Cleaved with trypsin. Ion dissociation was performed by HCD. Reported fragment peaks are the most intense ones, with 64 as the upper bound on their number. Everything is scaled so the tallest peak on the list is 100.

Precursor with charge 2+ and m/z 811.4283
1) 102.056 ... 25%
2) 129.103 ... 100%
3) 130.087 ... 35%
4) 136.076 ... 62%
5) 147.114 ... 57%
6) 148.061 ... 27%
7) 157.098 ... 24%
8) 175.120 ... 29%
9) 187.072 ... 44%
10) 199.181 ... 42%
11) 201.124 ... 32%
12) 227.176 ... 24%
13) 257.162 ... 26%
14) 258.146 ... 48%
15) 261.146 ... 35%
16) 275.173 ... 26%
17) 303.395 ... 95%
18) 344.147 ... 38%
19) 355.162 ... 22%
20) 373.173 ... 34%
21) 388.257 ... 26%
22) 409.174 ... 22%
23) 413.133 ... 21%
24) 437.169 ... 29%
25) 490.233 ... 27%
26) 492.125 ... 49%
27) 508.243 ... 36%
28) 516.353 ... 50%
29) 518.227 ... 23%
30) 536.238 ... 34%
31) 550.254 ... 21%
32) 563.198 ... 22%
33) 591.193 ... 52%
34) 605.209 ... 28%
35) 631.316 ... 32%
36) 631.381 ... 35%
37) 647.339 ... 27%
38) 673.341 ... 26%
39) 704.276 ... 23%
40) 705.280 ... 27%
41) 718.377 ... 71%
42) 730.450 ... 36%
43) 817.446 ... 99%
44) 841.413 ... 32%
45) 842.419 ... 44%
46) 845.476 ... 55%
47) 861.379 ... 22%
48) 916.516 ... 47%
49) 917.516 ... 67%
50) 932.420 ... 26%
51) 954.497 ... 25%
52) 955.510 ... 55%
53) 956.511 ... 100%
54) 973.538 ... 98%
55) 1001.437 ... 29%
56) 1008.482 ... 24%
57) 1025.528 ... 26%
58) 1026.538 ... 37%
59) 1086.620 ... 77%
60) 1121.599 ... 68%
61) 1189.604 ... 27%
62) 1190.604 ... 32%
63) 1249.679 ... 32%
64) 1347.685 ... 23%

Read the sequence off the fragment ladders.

Converting the precursor at m/z 811.4283 (2+) to neutral mass gives 1620.842 Da.

y ions: C-terminus first, starting mass water plus a proton (19.018):
y1 147.114: +128.096 = K
y2 275.173: +128.059 = Q
y3 388.257: +113.084 = L/I
y4 516.353: +128.096 = K
y5 631.381: +115.028 = D
y6 730.450: +99.069 = V
y7 845.476: +115.026 = D
y8 973.538: +128.062 = Q
y9 1086.620: +113.082 = L/I
y10 1249.679: +163.059 = Y
Remaining mass between the last y ion and MH+: 372.17 = tentatively W + W

b ladder from the N-terminus, baseline proton = 1.007:
b? 157.098: +156.091 = maybe R, or G + V; order not shown
b? 258.146: +101.048 = T
b? 373.173: +115.027 = D
b? 536.238: +163.065 = Y
b? 1347.685: +811.447 = a gap (residues unknown)
From the last b ion up to MH+ less water: 256.15 = maybe K + Q; order not shown

Together the steps give <gap 156.091>TDYLQDVDKLQK, with each open stretch written as its mass. I and L are not distinguished.

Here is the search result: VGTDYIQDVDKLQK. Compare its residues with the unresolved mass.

156.091 = VG (calculated 156.090)
Calculated mass 1620.836 Da; observed 1620.842 Da.

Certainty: 0.99
Fragment matches:
129.103 a2
956.511 y8-NH3
973.538 y8
1086.620 y9
136.076 immonium Y
147.114 y1
845.476 y7
516.353 y4
258.146 b3
508.243 a5
730.450 y6
631.381 y5
130.087 y1-NH3
536.238 b5
373.173 b4
1249.679 y10
631.316 b6-H2O
437.169 internal-GTDY
388.257 y3
257.162 y2-H2O
275.173 y2
157.098 b2
1347.685 b12
518.227 b5-H2O
355.162 b4-H2O